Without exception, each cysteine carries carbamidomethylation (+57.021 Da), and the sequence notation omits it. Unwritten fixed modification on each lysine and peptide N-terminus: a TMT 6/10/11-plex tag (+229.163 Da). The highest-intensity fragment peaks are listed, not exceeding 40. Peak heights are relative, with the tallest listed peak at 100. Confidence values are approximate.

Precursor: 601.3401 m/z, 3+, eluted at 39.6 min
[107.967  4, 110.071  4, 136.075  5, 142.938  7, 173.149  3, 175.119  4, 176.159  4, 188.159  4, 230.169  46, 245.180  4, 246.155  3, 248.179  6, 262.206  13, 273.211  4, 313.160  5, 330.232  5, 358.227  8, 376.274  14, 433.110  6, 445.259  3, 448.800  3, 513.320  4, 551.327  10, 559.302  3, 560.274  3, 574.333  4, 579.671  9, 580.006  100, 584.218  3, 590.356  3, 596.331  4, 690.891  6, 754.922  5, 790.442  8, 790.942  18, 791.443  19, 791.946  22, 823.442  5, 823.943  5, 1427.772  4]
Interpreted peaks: 376.274: y1, 448.800: y3(2+), 513.320: y4(2+), 358.227: b1, 445.259: b2, 559.302: b3, 330.232: a1, 580.006: parent-CH4SO(3+), 136.075: imm. Y, 230.169: intact tag
Best match: QSNAM[Oxidation]EYKK 90%
PTMs: oxidation on M5 | Elemental formula: C70[13C]12H135N16[15N]3O23S | Error: -1.5 ppm | Intensity explained: 49% | Bonds covered: 6 of 8 | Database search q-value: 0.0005 | From protein: Calnexin (Canx, P35564) | Organism: Mus musculus | Neutral mass: 1800.998 Da | Residues the ladder does not order: A4-M5, Y7-K8

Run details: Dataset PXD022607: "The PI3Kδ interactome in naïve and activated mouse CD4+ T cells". The sample is from Mus musculus. The enzyme used for digestion was trypsin. The spectra come from Q Exactive Plus, and fragmentation was by HCD.